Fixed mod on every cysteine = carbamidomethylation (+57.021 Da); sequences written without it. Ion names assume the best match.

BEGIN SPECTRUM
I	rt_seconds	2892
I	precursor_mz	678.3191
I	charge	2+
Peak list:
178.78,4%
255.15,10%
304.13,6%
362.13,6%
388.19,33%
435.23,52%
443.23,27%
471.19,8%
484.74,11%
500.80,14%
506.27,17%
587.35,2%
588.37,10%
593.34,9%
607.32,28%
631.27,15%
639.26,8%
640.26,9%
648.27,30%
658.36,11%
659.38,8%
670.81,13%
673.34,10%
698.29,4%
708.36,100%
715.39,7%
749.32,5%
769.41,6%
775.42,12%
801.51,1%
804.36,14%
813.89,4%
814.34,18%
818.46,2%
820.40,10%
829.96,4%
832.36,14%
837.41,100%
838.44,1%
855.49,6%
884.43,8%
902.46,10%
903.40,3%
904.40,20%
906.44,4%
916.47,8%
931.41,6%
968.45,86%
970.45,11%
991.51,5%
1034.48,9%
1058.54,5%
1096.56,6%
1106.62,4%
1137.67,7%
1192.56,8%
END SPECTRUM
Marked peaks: 435.23 -> y3 +YPR | 506.27 -> y4 +A | 607.32 -> y5 +T | 708.36 -> y6 +T | 837.41 -> y7 +E | 968.45 -> y8 +M | 388.19 -> b3 +(pyro)-QYI | 648.27 -> b5 +ME | 749.32 -> b6 +T | 255.15 -> y2-17 | 832.36 -> b7-18 | 903.40 -> b8-18
Proposed peptides: {"(pyro)-QYIMETTAYPR": "99%"}
Formula: C61H90N14O19S
Theoretical neutral mass: 1354.6227 Da
Bonds covered: 6 of 10
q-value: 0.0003
Source protein: Tapetum-specific methyltransferase 1 (TSM1, Q9C9W4)
Protein's organism: Arabidopsis thaliana
Precursor neutral mass: 1354.624 Da

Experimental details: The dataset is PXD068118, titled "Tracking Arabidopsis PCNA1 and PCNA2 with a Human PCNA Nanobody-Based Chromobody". Sample source (organism): Arabidopsis thaliana. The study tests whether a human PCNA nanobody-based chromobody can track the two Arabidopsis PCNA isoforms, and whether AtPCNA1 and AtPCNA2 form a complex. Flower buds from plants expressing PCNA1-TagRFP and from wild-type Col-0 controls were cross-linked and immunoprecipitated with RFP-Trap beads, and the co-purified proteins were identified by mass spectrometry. Conditions of this sample: material: flower buds; genotype: pPCNA1-PCNA1-TagRFP expressing; treatment: pull-down with RFP-Trap; extract: formaldehyde cross-linked RFP-Trap immunoprecipitate. Proteins were cut into peptides with trypsin. Analysis was carried out on timsTOF Pro 2.